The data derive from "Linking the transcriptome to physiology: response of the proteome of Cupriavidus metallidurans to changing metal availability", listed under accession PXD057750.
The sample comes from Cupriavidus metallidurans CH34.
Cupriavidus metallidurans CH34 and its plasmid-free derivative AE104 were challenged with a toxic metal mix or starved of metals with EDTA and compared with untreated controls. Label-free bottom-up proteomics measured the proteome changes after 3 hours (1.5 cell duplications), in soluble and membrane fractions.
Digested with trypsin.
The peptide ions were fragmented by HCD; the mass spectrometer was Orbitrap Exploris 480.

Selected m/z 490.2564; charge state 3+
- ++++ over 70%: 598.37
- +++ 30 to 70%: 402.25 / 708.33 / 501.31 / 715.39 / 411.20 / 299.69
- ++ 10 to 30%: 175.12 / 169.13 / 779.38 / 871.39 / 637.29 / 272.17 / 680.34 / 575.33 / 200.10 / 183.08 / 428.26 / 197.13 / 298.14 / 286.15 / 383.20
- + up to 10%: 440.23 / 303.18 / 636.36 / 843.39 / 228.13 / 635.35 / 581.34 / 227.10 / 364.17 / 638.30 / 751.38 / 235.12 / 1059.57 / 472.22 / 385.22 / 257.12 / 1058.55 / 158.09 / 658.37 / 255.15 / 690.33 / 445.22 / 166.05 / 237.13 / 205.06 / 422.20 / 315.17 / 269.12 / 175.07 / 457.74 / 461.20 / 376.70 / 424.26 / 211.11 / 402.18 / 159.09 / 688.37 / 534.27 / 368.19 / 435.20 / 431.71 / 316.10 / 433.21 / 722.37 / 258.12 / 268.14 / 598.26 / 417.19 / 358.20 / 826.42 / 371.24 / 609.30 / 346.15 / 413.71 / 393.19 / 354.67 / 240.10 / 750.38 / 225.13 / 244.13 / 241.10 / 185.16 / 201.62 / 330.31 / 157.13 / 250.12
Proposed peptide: SSVHPEAYPVVQR
Match probability: 0.99
Modifications: none | Theoretical neutral mass: 1467.7470 Da | Precursor error: +0.2 ppm | Bonds covered: 9 of 12 | Species: Cupriavidus metallidurans | Observed mass: 1467.747 Da
Peaks accounted for: y1-NH3 = 158.09; internal PV-CO = 169.13; b2 = 175.07; y1 = 175.12; internal PV = 197.13; y3^2+ = 201.62; internal PE = 227.10; internal VQ = 228.13; internal HP = 235.12; internal VH = 237.13; y2-NH3 = 286.15; internal PEA = 298.14; y5^2+ = 299.69; y2 = 303.18; b7^2+ = 354.67; a4 = 383.20; y3-NH3 = 385.22; b4-H2O = 393.19; y3 = 402.25; b4 = 411.20; internal PVVQ = 424.26; internal HPEA = 435.20; internal PEAY = 461.20; y4 = 501.31; y5-NH3 = 581.34; y5 = 598.37; a6 = 609.30; b6 = 637.29; a7 = 680.34; b7-H2O = 690.33; b7 = 708.33; a8 = 843.39; b8 = 871.39; y9 = 1058.55